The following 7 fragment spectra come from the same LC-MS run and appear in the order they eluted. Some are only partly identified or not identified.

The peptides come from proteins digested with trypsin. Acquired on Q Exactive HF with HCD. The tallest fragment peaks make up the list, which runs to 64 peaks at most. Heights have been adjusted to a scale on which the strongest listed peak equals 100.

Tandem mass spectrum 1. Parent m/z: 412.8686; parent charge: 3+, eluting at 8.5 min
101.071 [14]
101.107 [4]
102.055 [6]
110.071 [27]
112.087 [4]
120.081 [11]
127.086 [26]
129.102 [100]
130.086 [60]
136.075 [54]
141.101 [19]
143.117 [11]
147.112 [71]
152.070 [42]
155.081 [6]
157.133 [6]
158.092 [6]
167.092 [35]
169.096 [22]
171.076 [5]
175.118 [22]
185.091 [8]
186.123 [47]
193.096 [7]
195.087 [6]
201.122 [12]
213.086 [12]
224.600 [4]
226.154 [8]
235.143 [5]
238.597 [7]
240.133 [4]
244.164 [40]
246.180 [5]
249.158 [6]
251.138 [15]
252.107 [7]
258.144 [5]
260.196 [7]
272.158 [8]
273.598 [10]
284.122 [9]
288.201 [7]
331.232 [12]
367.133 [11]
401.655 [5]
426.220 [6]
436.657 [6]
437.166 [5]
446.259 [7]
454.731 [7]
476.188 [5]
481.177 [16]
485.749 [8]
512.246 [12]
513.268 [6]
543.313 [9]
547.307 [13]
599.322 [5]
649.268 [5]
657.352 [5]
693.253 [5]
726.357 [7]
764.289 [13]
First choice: NVDGH(+57.02)NPDAIK
Confidence: 70%
Fragment ions: 101.107 imm K; 110.071 imm H; 129.102 y1-H2O; 130.086 y1-NH3; 147.112 y1; 186.123 a2; 260.196 y2; 272.158 y5++; 284.122 internal PDA; 331.232 y3; 367.133 internal DGH(+57.02); 426.220 y7++; 446.259 y4; 454.731 y8++; 481.177 internal DGH(+57.02)N; 512.246 y9++; 543.313 y5; 657.352 y6

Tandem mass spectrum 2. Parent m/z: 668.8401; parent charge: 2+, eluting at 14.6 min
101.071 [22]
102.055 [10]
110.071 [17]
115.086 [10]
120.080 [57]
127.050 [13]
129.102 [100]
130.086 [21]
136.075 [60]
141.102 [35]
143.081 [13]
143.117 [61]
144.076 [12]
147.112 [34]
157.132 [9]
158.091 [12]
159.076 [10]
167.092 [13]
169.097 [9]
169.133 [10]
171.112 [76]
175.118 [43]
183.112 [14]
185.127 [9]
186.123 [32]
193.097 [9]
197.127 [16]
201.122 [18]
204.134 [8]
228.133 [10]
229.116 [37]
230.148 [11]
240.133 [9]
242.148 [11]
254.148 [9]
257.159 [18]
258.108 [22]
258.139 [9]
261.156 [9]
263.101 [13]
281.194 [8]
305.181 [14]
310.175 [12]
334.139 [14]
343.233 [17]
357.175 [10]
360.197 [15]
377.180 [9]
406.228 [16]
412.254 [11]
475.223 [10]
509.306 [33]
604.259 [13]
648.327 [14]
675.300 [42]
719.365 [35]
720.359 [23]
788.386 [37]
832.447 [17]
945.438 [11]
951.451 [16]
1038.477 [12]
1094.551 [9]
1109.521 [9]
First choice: VAADFIANQTSAK as its M+1 isotope
Confidence: 70%
Fragment ions: 101.071 imm Q; 120.080 imm F; 129.102 y1-H2O; 130.086 y1-NH3; 143.117 a2; 147.112 y1; 171.112 b2; 201.122 y2-NH3; 242.148 b3; 258.108 internal AAD; 305.181 y3; 334.139 internal ADF; 357.175 b4; 406.228 y4; 648.327 y6; 719.365 y7; 832.447 y8; 1094.551 y10

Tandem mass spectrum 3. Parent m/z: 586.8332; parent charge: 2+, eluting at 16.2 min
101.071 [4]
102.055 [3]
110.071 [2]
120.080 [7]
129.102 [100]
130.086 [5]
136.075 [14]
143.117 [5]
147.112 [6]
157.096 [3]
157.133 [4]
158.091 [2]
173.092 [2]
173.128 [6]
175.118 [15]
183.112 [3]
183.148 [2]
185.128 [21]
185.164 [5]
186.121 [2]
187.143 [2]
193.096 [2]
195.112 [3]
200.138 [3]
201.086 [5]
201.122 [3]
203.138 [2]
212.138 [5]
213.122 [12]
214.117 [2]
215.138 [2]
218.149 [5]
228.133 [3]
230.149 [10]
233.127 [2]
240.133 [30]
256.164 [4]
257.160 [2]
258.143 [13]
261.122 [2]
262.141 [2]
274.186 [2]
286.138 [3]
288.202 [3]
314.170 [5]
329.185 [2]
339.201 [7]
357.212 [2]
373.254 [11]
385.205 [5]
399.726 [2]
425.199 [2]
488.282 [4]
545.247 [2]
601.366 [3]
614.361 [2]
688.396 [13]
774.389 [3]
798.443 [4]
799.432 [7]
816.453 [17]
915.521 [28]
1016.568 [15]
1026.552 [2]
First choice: (+57.02)-VTVQSLDVVR
Confidence: 85%
PTMs: carbamidomethylation on the N-terminus
Elemental formula: C50H89N15O17
Theoretical neutral mass: 1171.6561 Da
Backbone bonds with an ion: 9 of 9
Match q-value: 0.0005
Fragment ions: 101.071 imm Q; 129.102 a1; 157.096 b1; 158.091 y1-NH3; 173.128 internal TV-CO; 175.118 y1; 183.112 internal TV-H2O; 200.138 internal VQ-CO; 201.122 internal TV; 228.133 internal VQ; 230.149 a2; 240.133 b2-H2O; 257.160 y2-NH3; 258.143 b2; 274.186 y2; 314.170 internal DVV; 339.201 b3-H2O; 357.212 b3; 373.254 y3; 399.726 y7-H2O++; 488.282 y4; 601.366 y5; 688.396 y6; 798.443 y7-H2O; 799.432 y7-NH3; 816.453 y7; 915.521 y8; 1016.568 y9

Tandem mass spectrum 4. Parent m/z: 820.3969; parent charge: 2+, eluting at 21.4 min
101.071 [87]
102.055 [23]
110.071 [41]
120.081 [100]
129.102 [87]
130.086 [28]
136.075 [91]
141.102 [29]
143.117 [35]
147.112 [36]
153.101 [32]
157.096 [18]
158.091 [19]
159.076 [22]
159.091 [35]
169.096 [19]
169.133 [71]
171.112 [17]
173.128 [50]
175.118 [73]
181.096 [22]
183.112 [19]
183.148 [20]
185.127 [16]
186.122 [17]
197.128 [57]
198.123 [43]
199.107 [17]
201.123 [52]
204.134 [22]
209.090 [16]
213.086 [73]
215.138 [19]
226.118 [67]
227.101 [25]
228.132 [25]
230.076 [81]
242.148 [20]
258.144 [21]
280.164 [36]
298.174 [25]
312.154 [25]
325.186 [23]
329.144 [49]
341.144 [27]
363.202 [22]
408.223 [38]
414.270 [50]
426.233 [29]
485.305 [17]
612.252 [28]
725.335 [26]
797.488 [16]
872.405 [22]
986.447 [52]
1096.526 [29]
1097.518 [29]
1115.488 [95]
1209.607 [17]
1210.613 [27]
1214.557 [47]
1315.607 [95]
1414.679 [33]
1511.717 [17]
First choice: (+57.02)-APVTVENFLNYC(+57.02)R
Confidence: 80%
Fragment ions: 101.071 a1; 102.055 imm E; 120.081 imm F; 136.075 imm Y; 158.091 y1-NH3; 169.133 internal PV-CO; 173.128 internal VT-CO; 175.118 y1; 183.112 internal VT-H2O; 197.128 internal PV; 198.123 a2; 201.123 internal VT; 226.118 b2; 228.132 internal LN; 280.164 internal PVT-H2O; 298.174 internal PVT; 325.186 b3; 408.223 b4-H2O; 426.233 b4; 612.252 y4; 725.335 y5; 872.405 y6; 986.447 y7; 1115.488 y8; 1214.557 y9; 1315.607 y10; 1414.679 y11; 1511.717 y12

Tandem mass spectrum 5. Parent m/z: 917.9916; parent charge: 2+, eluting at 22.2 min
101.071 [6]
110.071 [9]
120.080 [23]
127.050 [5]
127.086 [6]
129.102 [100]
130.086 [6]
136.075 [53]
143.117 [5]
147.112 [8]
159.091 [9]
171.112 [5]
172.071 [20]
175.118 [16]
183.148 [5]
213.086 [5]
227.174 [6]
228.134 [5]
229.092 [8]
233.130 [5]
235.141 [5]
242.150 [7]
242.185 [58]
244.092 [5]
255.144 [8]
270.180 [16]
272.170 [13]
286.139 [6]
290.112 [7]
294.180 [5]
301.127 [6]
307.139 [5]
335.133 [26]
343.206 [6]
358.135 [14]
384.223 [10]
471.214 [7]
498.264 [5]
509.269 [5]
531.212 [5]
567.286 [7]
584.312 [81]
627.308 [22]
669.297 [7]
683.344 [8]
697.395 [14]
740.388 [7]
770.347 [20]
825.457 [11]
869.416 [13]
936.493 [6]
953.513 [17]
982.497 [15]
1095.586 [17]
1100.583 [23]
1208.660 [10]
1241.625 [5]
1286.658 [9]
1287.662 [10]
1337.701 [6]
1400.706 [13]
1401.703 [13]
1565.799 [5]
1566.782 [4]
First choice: (+57.02)-VLNNEIILVTC(+57.02)GSAFK
Confidence: 70%
Fragment ions: 120.080 imm F; 129.102 a1; 130.086 y1-NH3; 147.112 y1; 227.174 internal II; 228.134 internal LN; 229.092 internal NN; 242.185 a2; 244.092 internal NE; 270.180 b2; 294.180 y2; 358.135 internal NNE; 384.223 b3; 471.214 internal LNNE; 498.264 b4; 509.269 y5; 627.308 b5; 669.297 y6; 740.388 b6; 770.347 y7; 869.416 y8; 982.497 y9; 1095.586 y10; 1208.660 y11; 1337.701 y12; 1565.799 y14

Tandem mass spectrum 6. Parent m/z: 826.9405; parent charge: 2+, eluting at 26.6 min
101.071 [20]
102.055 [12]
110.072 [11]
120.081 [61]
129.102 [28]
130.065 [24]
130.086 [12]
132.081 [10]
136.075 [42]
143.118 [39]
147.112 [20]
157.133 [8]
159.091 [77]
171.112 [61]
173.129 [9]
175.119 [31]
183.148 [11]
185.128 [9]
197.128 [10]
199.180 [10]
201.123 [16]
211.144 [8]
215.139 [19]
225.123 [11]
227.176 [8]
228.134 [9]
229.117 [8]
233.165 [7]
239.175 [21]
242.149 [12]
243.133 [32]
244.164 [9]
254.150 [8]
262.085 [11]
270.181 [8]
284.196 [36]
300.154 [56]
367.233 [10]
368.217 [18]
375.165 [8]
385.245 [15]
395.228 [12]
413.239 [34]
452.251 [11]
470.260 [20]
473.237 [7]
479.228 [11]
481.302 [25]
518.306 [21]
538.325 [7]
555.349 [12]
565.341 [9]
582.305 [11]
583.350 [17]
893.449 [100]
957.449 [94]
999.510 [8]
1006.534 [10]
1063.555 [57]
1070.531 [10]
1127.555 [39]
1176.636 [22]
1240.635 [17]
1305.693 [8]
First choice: IGLELGLPYDMLYR
Confidence: 85%
Lower-ranked matches: IGLELGLPYDM(+15.99)LFR, 5%
PTMs: none
Elemental formula: C77H121N17O21S
Theoretical neutral mass: 1651.8644 Da
Backbone bonds with an ion: 8 of 13
Fragment ions for the first candidate: 102.055 imm E; 136.075 imm Y; 143.118 a2; 171.112 b2; 175.119 y1; 284.196 b3; 300.154 internal GLE; 385.245 a4; 395.228 b4-H2O; 413.239 b4; 479.228 y7++; 555.349 a6; 582.305 y4; 583.350 b6; 957.449 y7; 1070.531 y8; 1127.555 y9; 1240.635 y10

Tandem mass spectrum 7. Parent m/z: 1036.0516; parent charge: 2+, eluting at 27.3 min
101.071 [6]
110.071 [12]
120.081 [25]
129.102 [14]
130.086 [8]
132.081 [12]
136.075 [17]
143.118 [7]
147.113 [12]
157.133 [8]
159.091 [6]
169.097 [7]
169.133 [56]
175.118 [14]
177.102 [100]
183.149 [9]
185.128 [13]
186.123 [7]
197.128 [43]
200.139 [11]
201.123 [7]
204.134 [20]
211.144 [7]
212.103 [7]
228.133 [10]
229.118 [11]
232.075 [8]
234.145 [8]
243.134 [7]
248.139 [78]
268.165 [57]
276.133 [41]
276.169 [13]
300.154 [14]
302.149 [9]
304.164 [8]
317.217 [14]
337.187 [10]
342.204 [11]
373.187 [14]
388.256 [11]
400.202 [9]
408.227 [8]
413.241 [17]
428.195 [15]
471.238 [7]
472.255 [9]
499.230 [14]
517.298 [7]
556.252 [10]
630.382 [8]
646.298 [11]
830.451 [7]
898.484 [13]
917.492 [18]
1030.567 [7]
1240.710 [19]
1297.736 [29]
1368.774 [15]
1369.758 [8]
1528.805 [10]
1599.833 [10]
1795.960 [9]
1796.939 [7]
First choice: (+57.02)-FAPVAC(+57.02)AGPLLSAELEALGK
Confidence: 40%
Fragment ions: 120.081 imm F; 129.102 y1-H2O; 130.086 y1-NH3; 147.113 y1; 157.133 internal AL-CO; 169.097 internal AP; 169.133 internal PV-CO; 177.102 a1; 183.149 internal PL-CO; 185.128 internal AL; 186.123 y2-H2O; 197.128 internal PV; 201.123 internal LS; 204.134 y2; 211.144 internal PL; 232.075 internal AC(+57.02); 243.134 internal EL; 248.139 a2; 268.165 internal APV; 276.133 b2; 317.217 y3; 373.187 b3; 388.256 y4; 428.195 internal PVAC(+57.02); 472.255 b4; 499.230 internal PVAC(+57.02)A; 517.298 y5; 556.252 internal PVAC(+57.02)AG; 630.382 y6; 898.484 y18++; 917.492 y9; 1240.710 y12; 1297.736 y13; 1368.774 y14; 1528.805 y15; 1599.833 y16; 1795.960 y18